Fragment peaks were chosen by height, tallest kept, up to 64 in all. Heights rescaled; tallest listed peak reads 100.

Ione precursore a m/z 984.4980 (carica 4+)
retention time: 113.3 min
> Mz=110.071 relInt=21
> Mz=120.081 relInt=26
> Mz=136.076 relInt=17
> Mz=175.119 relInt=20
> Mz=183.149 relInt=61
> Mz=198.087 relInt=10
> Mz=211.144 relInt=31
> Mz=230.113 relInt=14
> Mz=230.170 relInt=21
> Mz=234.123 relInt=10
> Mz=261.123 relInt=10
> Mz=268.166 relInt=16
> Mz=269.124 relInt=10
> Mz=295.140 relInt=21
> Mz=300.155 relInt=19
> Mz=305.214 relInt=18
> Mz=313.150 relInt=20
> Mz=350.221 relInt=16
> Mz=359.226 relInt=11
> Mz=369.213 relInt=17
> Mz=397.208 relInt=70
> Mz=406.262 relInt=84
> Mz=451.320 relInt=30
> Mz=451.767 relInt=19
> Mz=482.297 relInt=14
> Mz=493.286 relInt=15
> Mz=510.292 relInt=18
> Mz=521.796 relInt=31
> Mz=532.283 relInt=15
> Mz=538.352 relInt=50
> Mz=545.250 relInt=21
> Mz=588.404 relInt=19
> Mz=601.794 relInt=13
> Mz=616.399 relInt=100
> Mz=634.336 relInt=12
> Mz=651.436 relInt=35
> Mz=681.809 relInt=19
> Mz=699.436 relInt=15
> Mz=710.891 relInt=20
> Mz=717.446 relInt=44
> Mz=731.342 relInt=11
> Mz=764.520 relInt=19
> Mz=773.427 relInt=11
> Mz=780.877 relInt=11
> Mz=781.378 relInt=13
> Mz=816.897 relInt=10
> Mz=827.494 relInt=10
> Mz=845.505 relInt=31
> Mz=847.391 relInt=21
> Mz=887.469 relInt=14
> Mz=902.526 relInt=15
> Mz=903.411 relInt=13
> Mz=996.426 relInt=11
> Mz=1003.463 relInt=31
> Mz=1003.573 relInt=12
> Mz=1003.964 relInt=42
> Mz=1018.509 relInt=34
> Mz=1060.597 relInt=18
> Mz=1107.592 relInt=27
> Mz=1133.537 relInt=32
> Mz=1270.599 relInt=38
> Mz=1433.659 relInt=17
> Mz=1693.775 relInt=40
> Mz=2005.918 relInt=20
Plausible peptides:
  (tmtpro)-TPITQGTGVNFPIGEIPSQPYYHDMNSGVNLQR, probability 99%
PTMs: a TMTpro tag on the N-terminus
Chemical formula: C168[13C]7H269N45[15N]2O54S
Theoretical neutral mass: 3933.9644 Da
Error: -0.4 ppm
Bonds covered: 16 of 32
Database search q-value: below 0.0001
Protein: Nuclear factor 1 B-type (NFIB, O00712)
Location: 229-261
Organism: Homo sapiens
Fragment matches: 110.071 -> H immonium, 120.081 -> F immonium, 136.076 -> Y immonium, 175.119 -> y1, 183.149 -> internal PI-CO, 211.144 -> internal PI, 230.113 -> internal TQ, 261.123 -> internal PY, 268.166 -> internal PIG, 295.140 -> internal PSQ-H2O, 300.155 -> internal IGE, 305.214 -> tag ion, 313.150 -> internal PSQ, 397.208 -> internal PIGE, 406.262 -> b1, 510.292 -> internal PIGEI, 588.404 -> a3, 616.399 -> b3, 699.436 -> b4-H2O, 717.446 -> b4, 773.427 -> y7, 827.494 -> b5-H2O, 845.505 -> b5, 847.391 -> y14^2+, 887.469 -> y8, 902.526 -> b6, 1003.463 -> y17^2+, 1003.573 -> b7, 1003.964 -> y17^2+ M+1, 1018.509 -> y9, 1060.597 -> b8, 1133.537 -> y10, 1270.599 -> y11, 1433.659 -> y12, 1693.775 -> y14, 2005.918 -> y17

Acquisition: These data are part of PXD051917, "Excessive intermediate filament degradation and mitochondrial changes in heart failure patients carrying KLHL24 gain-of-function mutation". Source organism: Homo sapiens. The digestion used trypsin. The instrument in this experiment was Orbitrap Exploris 480; ions were fragmented by HCD.